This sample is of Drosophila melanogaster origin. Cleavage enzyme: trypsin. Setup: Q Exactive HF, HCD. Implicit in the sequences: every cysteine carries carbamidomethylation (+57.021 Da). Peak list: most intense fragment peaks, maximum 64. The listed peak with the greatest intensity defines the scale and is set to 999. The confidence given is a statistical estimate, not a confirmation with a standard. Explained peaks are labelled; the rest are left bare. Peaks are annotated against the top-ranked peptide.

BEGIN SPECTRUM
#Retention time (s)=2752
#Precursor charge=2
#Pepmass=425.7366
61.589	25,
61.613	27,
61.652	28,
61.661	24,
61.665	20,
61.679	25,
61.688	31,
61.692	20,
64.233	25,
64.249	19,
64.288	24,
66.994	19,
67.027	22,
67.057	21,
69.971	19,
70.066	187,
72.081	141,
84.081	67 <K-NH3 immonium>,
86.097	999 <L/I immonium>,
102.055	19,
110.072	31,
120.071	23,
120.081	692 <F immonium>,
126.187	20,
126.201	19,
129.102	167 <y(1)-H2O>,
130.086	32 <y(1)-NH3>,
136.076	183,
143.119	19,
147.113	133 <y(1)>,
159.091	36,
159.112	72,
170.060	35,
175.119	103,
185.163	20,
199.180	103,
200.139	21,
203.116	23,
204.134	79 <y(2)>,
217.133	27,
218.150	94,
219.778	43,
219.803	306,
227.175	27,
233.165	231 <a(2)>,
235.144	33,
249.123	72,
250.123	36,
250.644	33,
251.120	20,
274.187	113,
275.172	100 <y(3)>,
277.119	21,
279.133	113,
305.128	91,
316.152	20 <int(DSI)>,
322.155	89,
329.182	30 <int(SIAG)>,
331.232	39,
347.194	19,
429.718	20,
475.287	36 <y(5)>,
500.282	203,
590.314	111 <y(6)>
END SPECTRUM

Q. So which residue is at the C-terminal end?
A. Lysine, written K.

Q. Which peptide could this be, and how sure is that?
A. LFDSIAGK, probability 98%

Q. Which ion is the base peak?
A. What appears at m/z 86.097 is L/I immonium, namely the immonium ion of leucine or isoleucine.

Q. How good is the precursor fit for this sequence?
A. The calculated m/z equals 425.7371; accordingly, the error equals -1.1 ppm.

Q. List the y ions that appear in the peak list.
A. y1, y2, y3, y5 and y6.